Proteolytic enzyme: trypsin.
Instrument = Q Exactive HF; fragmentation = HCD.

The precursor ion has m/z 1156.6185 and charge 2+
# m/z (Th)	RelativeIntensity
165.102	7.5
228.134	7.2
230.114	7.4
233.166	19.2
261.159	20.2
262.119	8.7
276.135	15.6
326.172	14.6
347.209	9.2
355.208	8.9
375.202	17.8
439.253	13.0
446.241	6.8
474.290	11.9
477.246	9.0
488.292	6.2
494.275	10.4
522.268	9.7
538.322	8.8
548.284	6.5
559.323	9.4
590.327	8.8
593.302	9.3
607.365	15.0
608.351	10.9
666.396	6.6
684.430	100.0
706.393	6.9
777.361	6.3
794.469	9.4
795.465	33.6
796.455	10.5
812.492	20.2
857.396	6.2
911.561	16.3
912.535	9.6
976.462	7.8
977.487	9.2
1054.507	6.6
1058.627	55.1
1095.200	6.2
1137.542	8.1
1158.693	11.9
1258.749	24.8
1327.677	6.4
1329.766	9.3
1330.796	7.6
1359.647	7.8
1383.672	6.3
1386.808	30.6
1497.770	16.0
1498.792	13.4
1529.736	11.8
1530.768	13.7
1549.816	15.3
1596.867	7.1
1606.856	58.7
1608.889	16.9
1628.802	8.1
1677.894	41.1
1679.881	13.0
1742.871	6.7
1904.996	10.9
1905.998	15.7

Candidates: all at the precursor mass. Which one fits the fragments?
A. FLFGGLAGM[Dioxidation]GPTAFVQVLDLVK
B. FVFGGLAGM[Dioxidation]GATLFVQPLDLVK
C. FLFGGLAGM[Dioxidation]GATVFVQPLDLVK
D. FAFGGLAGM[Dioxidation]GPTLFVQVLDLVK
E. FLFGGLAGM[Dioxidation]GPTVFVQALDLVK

Answer: C

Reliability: probable, 90%
Annotation:
internal-VQ	228.134
internal-GAT	230.114
a2	233.166
b2	261.159
internal-FGG	262.119
internal-PLD	326.172
internal-FVQ	375.202
internal-PLDL	439.253
y4	474.290
a5	494.275
b5	522.268
internal-PLDLV	538.322
y6	684.430
b7	706.393
y7-H2O	794.469
y7-NH3	795.465
y7	812.492
y8	911.561
b11	1054.507
y9	1058.627
b12-H2O	1137.542
y11	1258.749
y12	1329.766
b14-H2O	1383.672
y13	1386.808
y14	1549.816
y15	1606.856
b16	1628.802
y16	1677.894
y19	1904.996
y19 M+1	1905.998